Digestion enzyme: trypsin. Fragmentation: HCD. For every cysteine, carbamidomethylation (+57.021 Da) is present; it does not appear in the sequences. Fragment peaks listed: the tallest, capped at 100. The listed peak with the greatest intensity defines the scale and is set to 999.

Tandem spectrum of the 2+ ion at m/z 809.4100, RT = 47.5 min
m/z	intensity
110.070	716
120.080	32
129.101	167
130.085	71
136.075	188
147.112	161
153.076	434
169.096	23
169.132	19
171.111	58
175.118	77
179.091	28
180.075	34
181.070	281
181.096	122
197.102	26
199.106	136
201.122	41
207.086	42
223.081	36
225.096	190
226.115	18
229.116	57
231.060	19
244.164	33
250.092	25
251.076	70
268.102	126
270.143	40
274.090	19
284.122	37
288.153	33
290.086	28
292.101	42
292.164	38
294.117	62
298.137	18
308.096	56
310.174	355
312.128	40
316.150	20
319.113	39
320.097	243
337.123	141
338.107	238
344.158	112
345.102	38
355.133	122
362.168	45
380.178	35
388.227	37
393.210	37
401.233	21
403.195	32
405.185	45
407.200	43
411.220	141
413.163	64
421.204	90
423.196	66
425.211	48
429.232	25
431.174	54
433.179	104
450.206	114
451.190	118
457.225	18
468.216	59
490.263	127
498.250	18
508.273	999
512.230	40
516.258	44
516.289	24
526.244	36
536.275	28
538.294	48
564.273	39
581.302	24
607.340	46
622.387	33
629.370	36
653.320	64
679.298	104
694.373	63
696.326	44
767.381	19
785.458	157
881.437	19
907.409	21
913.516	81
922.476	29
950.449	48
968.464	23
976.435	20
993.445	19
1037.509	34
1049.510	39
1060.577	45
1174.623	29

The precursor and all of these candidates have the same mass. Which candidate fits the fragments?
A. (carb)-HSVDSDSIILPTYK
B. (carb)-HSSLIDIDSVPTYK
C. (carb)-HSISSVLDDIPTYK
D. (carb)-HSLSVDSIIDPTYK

The answer is (carb)-HSSLIDIDSVPTYK, option B. Tally of matched b and y ions: 6 for A, 14 for B, 7 for C and 7 for D.

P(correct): 99%
Ion assignments:
* 147.112 = y1+
* 310.174 = y2+
* 411.220 = y3+
* 508.273 = y4+
* 607.340 = y5+
* 694.373 = y6+
* 922.476 = y8+
* 1037.509 = y9+
* 181.070 = b1+
* 268.102 = b2+
* 355.133 = b3+
* 468.216 = b4+
* 581.302 = b5+
* 696.326 = b6+
* 129.101 = y1-H2O+
* 130.085 = y1-NH3+
* 292.164 = y2-H2O+
* 393.210 = y3-H2O+
* 490.263 = y4-H2O+
* 250.092 = b2-H2O+
* 337.123 = b3-H2O+
* 450.206 = b4-H2O+
* 153.076 = a1+
* 171.111 = internal-PT-CO
* 181.096 = internal-PT-H2O
* 199.106 = internal-PT
* 201.122 = internal-SL
* 229.116 = internal-ID
* 270.143 = internal-SSL-H2O
* 288.153 = internal-SSL
* 298.137 = internal-IDS-H2O
* 316.150 = internal-IDS
* 344.158 = internal-PTY-H2O
* 362.168 = internal-PTY
* 429.232 = internal-SLID
* 431.174 = internal-DIDS
* 457.225 = internal-IDID
* 110.070 = immonium H
* 136.075 = immonium Y